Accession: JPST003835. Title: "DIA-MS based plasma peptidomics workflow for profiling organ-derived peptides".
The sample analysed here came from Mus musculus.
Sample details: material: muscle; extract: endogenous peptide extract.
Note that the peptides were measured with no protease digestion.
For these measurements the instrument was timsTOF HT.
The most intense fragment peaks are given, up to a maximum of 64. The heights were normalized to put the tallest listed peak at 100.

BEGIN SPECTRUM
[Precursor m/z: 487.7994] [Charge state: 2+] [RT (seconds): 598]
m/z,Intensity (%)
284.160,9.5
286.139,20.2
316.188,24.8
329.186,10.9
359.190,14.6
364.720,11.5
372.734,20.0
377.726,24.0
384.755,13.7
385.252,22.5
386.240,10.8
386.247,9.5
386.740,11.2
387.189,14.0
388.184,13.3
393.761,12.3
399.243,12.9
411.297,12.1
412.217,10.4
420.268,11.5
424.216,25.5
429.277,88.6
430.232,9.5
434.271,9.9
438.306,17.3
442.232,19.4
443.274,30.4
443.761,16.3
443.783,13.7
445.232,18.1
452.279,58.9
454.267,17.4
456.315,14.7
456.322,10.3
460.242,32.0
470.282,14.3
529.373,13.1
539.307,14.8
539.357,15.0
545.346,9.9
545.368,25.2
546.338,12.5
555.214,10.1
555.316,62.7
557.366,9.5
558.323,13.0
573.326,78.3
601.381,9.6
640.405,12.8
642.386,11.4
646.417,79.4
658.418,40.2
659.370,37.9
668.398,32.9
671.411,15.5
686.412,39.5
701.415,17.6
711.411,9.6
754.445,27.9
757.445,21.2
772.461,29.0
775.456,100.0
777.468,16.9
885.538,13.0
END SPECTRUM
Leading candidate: AKETKTLLA
Confidence: secure
Theoretical neutral mass: 973.5808 Da | Error: +3.5 ppm | Matched intensity: 39% | Bond coverage: 8 of 8 | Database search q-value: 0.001 | Species: Mus musculus | Residues whose order the peaks leave open: none
Ion assignments: y7 (775.456), y6 (646.417), y8(2+) (452.279), b6 (659.370), ETKT internal (460.242), b8(2+) (443.274), b7 (772.461), b7-H2O (754.445), y5 (545.368), b7-H2O(2+) (377.726), y7-H2O (757.445), y8-NH3(2+) (443.761), KTLL internal (456.315), KET internal (359.190), b5 (558.323), b8 (885.538), b3 (329.186), b4-H2O (412.217), b8-H2O(2+) (434.271), b4 (430.232)